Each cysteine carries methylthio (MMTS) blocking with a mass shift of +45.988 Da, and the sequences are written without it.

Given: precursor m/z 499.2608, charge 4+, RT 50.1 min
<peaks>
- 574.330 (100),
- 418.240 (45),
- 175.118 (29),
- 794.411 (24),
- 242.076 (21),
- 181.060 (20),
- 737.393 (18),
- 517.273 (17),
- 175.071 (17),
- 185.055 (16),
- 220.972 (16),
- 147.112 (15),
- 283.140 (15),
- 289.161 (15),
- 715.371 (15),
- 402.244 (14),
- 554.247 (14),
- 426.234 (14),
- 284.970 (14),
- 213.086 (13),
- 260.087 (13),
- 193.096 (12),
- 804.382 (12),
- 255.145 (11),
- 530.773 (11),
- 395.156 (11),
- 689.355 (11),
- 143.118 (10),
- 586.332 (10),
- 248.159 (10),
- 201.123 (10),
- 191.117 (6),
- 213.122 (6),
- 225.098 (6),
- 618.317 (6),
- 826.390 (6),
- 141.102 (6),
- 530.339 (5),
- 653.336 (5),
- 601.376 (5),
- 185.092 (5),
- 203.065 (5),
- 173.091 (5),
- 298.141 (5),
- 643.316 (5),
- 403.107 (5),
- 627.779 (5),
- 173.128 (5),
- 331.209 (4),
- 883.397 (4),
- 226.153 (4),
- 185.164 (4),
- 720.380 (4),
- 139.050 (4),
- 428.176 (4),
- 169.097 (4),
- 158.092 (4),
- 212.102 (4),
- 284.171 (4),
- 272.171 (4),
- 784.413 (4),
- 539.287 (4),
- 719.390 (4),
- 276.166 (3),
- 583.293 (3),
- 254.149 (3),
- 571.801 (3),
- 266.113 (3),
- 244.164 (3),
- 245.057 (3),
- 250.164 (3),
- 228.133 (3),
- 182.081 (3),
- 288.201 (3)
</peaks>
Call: KPAEPTKPNNLDATDINR
Conf.: 99%
Monoisotopic mass: 1993.0229 Da | Precursor mass error: -4.4 ppm | Intensity explained: 19% | Bonds covered: 10 of 17 | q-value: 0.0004 | Source protein: 3-hydroxy-3-methylglutaryl-coenzyme A reductase 1 (HMG1, P12683) | Protein positions: 1026-1043 | Protein's organism: Saccharomyces cerevisiae | Order not fixed by the main ion series: K1-P2, A3-E4, P5-N10
Ion assignments:
y1 175.12
y2 289.16
y3 402.24
y4 517.27
y5 618.32
y6 689.36
y7 804.38
b2 226.15
b4 426.23
b10^2+ 539.29
b12^2+ 653.34
y1-NH3 158.09
b10-NH3^2+ 530.77

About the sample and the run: The origin of the sample is Saccharomyces cerevisiae. Experimental condition: material: whole cell lysate, affinity pulldown eluate; medium: YPD; time: mid-exponential phase. Proteolysis: trypsin. Measured on Q Exactive.